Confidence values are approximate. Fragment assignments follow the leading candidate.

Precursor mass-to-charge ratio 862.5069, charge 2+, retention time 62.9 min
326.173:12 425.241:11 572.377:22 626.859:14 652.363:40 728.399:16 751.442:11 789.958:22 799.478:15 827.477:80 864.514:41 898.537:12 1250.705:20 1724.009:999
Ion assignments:
572.377	y5+
728.399	b7+
827.477	b8+ +V
1250.705	y12-H2O+
799.478	a8+
1724.009	precursor+
Best hit: RTVVNSAVPIDVINVK (confidence 0.60)
Precursor neutral mass: 1722.999 Da

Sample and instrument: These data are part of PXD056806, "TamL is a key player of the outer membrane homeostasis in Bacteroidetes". Sample origin: Flavobacterium johnsoniae. Sample details: medium: CYE medium. Protein digestion was performed with trypsin. Data acquired on timsTOF Pro.